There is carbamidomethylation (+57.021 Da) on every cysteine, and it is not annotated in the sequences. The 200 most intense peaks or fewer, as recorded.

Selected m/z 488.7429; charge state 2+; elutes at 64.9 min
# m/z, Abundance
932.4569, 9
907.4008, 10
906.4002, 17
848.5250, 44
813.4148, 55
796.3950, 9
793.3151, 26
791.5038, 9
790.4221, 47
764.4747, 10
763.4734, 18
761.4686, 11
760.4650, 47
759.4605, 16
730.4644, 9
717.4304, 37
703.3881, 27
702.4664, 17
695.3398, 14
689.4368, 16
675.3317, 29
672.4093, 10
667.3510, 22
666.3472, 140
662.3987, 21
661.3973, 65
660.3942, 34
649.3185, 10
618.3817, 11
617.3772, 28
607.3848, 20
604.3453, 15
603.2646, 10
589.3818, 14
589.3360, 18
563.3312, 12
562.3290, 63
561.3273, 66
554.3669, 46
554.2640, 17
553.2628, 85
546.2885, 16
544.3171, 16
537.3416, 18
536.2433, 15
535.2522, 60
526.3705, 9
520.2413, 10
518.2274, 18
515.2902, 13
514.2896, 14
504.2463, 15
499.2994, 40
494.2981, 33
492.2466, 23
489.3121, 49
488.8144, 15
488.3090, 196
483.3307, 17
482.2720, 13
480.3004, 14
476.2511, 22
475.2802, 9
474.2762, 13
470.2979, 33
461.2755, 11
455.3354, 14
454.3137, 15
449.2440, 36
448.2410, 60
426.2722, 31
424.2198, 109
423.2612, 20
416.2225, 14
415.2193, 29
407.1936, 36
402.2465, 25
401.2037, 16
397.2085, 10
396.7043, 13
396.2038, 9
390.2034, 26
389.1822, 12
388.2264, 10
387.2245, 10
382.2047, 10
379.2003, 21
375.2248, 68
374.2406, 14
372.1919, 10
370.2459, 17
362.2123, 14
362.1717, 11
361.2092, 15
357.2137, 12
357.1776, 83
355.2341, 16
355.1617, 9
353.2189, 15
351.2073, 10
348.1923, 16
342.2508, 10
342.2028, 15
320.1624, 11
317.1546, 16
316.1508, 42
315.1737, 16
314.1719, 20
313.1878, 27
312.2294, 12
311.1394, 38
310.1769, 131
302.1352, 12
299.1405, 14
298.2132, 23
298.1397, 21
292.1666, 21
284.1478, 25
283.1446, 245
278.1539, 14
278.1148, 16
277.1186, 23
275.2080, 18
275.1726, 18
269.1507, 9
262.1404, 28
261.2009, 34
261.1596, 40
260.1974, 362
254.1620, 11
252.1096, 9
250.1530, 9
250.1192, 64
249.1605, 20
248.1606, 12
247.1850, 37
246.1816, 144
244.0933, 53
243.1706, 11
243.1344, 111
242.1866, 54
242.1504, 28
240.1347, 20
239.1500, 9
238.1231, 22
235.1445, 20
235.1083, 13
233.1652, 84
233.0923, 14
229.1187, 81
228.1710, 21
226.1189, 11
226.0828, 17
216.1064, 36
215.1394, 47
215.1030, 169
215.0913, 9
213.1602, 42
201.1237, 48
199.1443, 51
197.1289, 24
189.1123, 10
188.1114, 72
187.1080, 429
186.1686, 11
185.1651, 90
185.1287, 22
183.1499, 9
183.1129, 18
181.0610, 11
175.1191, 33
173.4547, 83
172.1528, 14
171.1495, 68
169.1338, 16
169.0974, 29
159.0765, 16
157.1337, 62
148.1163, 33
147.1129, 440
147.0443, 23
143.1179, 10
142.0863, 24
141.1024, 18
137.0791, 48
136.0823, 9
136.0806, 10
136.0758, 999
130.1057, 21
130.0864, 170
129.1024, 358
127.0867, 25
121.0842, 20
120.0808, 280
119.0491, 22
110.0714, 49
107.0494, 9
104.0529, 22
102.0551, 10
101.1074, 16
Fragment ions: 147.1129: y(1); 310.1769: y(2); 666.3472: y(5); 813.4148: y(6); 311.1394: b(2); 424.2198: b(3); 553.2628: b(4); 129.1024: y(1)-H2O; 130.0864: y(1)-NH3; 292.1666: y(2)-H2O; 407.1936: y(3)-NH3; 649.3185: y(5)-NH3; 796.3950: y(6)-NH3; 535.2522: b(4)-H2O; 283.1446: a(2); 357.1776: IEN internal; 372.1919: FIE-H2O internal; 390.2034: FIE internal; 504.2463: FIEN internal; 520.2413: IENY internal; 101.1074: immonium K; 102.0551: immonium E; 120.0808: immonium F; 136.0758: immonium Y; 121.0842: immonium F iso1; 130.1057: y(1)-H2O iso1; 137.0791: immonium Y iso1; 148.1163: y(1) iso1; 284.1478: a(2) iso1; 554.2640: b(4) iso1; 667.3510: y(5) iso1
Top candidate: YFIENYK
Certainty: 0.95
Molecular formula: C48H65N9O13 | Monoisotopic mass: 975.4702 Da | Intensity explained: 40% | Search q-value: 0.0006 | Source protein: Uncharacterized protein (HMPREF0397_1321, D5RDN6) | Position in protein: 257-263 | Taxon: Fusobacterium nucleatum | Observed mass: 975.471 Da
Probable co-eluting peptide: DVVVISDVK/2 at m/z 487.28, with 215.1030: b(2); 246.1816: y(2); 314.1719: b(3); 361.2092: y(3); 448.2410: y(4); 561.3273: y(5); 660.3942: y(6); 759.4605: y(7)

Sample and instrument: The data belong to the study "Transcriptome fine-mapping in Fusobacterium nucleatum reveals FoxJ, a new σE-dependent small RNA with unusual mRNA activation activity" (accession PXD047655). Taxonomy: Fusobacterium nucleatum subsp. nucleatum ATCC 23726. Sample details: strain: ATCC 23726; material: cells; genome: NZ_CP028109.1. Peptides were produced with trypsin as the protease. The measurements used Orbitrap Fusion as the mass spectrometer and HCD for fragmentation.